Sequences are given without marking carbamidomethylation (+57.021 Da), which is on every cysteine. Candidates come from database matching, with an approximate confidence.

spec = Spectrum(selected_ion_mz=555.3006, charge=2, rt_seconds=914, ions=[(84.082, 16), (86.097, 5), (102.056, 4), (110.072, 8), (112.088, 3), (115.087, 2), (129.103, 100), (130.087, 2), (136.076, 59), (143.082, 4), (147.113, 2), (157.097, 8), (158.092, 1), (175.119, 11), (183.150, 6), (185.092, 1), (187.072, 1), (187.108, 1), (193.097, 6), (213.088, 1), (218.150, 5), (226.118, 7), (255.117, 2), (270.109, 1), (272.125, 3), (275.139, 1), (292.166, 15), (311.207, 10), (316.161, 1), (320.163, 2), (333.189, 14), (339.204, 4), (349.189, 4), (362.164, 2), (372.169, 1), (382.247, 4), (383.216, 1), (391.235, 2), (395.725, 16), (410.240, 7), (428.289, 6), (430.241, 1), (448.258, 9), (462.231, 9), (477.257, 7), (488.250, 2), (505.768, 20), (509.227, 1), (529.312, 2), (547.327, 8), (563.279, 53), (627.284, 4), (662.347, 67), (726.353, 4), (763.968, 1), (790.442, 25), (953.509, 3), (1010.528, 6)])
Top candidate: VGYKVTEGTR [confident]
Modifications: none | Formula: C48H80N14O16 | Calculated mass: 1108.5877 Da | Explained intensity: 81% | Backbone bonds with an ion: 8 of 9 | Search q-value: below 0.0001 | Source protein: Large ribosomal subunit protein bL19 (rplS, A1B8V6) | Protein positions: 30-39 | Order taken from the database: G8-T9
Matched peaks: 129.103 a2, 662.347 y6, 136.076 immonium Y, 563.279 y5, 790.442 y7, 505.768 y9++, 84.082 immonium K-NH3, 395.725 y7++, 292.166 a3, 333.189 y3, 175.119 y1, 462.231 y4, 448.258 b4, 157.097 b2, 547.327 b5, 477.257 y8++, 1010.528 y9, 102.056 immonium E, 349.189 internal GYK, 953.509 y8, 112.088 immonium R-NH3, 320.163 b3, 529.312 b5-H2O, 391.235 internal YKV, 187.072 internal EG, 158.092 y1-NH3, 316.161 y3-NH3

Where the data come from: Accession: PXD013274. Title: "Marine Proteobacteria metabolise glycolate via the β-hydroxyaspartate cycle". Organism(s): Paracoccus denitrificans PD1222. The study asks how marine Proteobacteria assimilate glyoxylate derived from glycolate, and proposes the β-hydroxyaspartate cycle. The proteome of Paracoccus denitrificans grown on glycolate was compared with growth on succinate, with four replicate cultures per carbon source. Sample details: strain: PD1222; material: cells; time: mid-exponential phase; extract: SDS lysate, tryptic peptides (SP3). Proteins were subjected to digestion with trypsin. Instrument used: Q Exactive.